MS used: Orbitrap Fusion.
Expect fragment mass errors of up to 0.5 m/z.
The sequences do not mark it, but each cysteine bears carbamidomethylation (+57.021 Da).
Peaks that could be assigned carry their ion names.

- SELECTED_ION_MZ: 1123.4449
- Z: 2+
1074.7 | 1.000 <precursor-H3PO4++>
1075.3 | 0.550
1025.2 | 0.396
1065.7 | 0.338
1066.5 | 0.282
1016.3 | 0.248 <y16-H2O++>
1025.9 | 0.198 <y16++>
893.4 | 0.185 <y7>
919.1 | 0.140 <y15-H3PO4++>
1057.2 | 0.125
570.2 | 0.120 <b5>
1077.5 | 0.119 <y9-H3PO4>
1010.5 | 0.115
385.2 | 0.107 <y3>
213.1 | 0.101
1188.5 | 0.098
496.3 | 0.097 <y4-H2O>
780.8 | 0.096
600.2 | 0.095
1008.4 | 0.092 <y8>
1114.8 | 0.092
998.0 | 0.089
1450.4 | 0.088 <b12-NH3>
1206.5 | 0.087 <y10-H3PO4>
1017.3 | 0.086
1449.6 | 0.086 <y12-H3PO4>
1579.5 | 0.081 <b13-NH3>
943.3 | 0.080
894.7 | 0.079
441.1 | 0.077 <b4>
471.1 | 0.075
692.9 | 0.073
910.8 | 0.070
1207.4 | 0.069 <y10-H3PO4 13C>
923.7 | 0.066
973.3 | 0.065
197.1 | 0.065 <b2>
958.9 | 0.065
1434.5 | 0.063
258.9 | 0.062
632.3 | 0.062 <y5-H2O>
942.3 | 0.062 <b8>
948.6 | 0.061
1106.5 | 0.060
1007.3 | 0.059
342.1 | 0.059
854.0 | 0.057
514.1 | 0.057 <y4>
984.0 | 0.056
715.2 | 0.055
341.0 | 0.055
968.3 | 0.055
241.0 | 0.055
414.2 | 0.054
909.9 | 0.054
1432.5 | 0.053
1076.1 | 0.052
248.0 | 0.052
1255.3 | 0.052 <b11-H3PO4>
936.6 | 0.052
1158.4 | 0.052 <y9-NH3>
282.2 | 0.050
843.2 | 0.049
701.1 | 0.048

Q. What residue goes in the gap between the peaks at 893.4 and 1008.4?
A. They sit 115.0 apart, and that matches aspartate (D) (residue mass 115.0).

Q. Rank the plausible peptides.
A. VPDEEENEES[Phospho]DNEK[Label:13C(6)15N(2)]ETEK[Label:13C(6)15N(2)] 99%

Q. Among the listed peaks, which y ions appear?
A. y3, y4, y7, y8 and y16.

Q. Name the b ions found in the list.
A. b2, b4, b5 and b8.